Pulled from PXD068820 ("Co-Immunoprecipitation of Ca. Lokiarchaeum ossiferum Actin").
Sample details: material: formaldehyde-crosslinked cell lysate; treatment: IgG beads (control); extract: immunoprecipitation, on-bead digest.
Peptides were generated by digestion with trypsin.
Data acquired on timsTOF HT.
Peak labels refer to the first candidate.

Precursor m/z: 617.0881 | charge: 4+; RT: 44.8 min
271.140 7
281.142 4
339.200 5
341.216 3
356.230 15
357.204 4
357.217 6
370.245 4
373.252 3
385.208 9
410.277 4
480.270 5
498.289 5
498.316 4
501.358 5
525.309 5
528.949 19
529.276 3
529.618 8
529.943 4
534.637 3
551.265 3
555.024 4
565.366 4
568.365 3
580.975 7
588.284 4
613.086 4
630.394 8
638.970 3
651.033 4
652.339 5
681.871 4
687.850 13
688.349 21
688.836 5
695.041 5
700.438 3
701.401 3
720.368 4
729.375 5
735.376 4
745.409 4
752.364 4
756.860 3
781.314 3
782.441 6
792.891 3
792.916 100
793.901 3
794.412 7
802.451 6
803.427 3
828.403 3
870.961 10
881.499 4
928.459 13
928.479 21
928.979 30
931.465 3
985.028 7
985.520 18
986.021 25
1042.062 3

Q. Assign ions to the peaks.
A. 792.92 y14 2+; 928.98 y17 2+ iso1; 928.48 y17 2+; 528.95 y14 3+; 687.85 y12 2+; 870.96 y16 2+; 385.21 internal IDGV; 630.39 y5; 985.03 y18 2+; 580.98 y16 3+; 271.14 b3; 782.44 b8; 802.45 y7; 652.34 y11 2+; 525.31 internal PIAKD; 501.36 y4; 881.50 b9; 410.28 internal PIAK; 588.28 y10 2+; 745.41 y6; 735.38 y13-H2O 2+

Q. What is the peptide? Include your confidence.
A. VGNILIDGVPIAKDEEGDEVVRK, near certain

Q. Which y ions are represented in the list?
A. y4, y5, y6, y7, y10, y11, y12, y14, y16, y17 and y18.